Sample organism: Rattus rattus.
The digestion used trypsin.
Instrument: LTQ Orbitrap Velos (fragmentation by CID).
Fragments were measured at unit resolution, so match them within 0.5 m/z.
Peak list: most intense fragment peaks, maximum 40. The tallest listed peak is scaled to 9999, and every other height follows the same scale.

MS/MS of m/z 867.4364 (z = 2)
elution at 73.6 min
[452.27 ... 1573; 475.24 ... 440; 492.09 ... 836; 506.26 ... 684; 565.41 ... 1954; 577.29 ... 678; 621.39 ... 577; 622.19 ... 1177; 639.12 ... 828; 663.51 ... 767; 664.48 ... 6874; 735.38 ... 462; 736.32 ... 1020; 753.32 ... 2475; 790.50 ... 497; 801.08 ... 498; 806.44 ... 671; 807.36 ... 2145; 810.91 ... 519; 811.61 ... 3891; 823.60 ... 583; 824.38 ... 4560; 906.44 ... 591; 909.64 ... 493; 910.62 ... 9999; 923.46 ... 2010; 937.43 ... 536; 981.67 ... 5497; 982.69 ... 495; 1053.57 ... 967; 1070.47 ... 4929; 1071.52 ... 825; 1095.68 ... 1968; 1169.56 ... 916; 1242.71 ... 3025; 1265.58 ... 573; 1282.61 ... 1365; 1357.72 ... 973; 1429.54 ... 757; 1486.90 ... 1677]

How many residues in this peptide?
Length: 12 residues.

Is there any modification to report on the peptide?
Yes, it has an iTRAQ 8-plex tag on the N-terminus.

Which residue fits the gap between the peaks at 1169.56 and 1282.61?
The step is 113.05; leucine or isoleucine (L/I) has residue mass 113.08 and matches it.

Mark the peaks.
452.27 b1, 475.24 y4-NH3, 492.09 y4, 565.41 b2, 621.39 y5-H2O, 622.19 y5-NH3, 639.12 y5, 664.48 b3, 735.38 y6-H2O, 736.32 y6-NH3, 753.32 y6, 806.44 y7-H2O, 807.36 y7-NH3, 811.61 b4, 824.38 y7, 906.44 y8-NH3, 910.62 b5, 923.46 y8, 981.67 b6, 982.69 b6 iso1, 1070.47 y9, 1071.52 y9 iso1, 1095.68 b7, 1169.56 y10, 1242.71 b8, 1265.58 y11-NH3, 1282.61 y11, 1357.72 b9, 1486.90 b10

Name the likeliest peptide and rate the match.
[iTRAQ8plex]-FLVFVANFDEND
Estimated probability: 0.99

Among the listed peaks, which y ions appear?
y4, y5, y6, y7, y8, y9, y10 and y11.

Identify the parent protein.
Rab GDP dissociation inhibitor alpha (Gdi1, P50398, Rattus norvegicus), residues 143 to 154.

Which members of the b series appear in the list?
b1, b2, b3, b4, b5, b6, b7, b8, b9 and b10.

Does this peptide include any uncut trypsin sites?
No site was missed.